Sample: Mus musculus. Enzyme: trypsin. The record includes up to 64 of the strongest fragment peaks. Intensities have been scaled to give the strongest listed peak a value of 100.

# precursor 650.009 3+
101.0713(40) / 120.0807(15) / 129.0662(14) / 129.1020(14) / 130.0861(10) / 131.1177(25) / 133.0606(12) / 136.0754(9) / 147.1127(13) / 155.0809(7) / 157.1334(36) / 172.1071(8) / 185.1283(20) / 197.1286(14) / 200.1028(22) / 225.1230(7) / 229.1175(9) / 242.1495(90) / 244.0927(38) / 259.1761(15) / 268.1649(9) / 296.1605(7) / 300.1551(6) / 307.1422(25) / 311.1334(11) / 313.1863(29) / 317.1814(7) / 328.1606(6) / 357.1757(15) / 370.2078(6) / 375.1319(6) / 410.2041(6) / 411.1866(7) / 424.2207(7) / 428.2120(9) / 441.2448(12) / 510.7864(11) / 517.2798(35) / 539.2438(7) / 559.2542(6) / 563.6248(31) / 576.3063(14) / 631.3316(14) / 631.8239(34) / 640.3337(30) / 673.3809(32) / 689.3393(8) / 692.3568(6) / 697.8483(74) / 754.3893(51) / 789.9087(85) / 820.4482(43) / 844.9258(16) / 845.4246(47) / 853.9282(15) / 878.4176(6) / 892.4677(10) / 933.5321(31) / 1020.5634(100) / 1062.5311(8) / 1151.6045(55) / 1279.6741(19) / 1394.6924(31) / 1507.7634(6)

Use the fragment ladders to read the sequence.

Precursor at m/z 650.009 and 3+, hence neutral mass 1947.005 Da.

y ladder (C-terminus first), start = water + proton (19.018):
y1 147.1127: +128.0949 = K
y2 307.1422: +160.0295 = C(+57.02)
y4 517.2798: +210.1376 = possibly L/I + P
y5 673.3809: +156.1011 = R
y6 820.4482: +147.0673 = F
y7 933.5321: +113.0839 = L/I
y8 1020.5634: +87.0313 = S
y9 1151.6045: +131.0411 = M
y10 1279.6741: +128.0696 = Q
y11 1394.6924: +115.0183 = D
y12 1507.7634: +113.0710 = L/I
From the final y ion to the full peptide (MH+): 440.25 = residues not identified by this step

From a start of one proton (1.007), the b ions read from the N-terminal end:
b ion 129.0662: +128.0589 = possibly Q, or A + G
b ion 242.1495: +113.0833 = L/I
b ion 370.2078: +128.0583 = Q
b ion 441.2448: +71.0370 = A

That gives [128.0589 Da]LQALDQMSLFR[210.1376 Da]C[Carbamidomethyl]K; these steps do not settle the rest. Leu and Ile weigh the same, so both are written L.

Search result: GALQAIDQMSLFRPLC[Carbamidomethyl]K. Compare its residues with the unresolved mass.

The gap of 128.0589 is GA, calculated 128.059.
The gap of 210.1376 is PL, calculated 210.137.
Peptide mass: 1947.007 Da (calculated).

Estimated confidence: 99%
Ion assignments:
y1	147.1127
y2	307.1422
y4	517.2798
y5	673.3809
y6	820.4482
y7	933.5321
y8	1020.5634
y8^2	510.7864
y9	1151.6045
y9^2	576.3063
y10	1279.6741
y10^2	640.3337
y11	1394.6924
y11^2	697.8483
y12	1507.7634
y12^2	754.3893
y13^2	789.9087
b2	129.0662
b3	242.1495
b4	370.2078
b5	441.2448
y1-H2O	129.1020
y1-NH3	130.0861
y10-H2O^2	631.3316
y10-NH3^2	631.8239
y11-NH3^2	689.3393
y14-H2O^2	844.9258
y14-NH3^2	845.4246
b5-NH3	424.2207
a2	101.0713
AL-CO internal	157.1334
QA-CO internal	172.1071
AL internal	185.1283
QA internal	200.1028
ID internal	229.1175
DQ internal	244.0927
AID internal	300.1551
ALQ internal	313.1863
IDQ internal	357.1757
DQM internal	375.1319
QAID internal	428.2120
imm. F	120.0807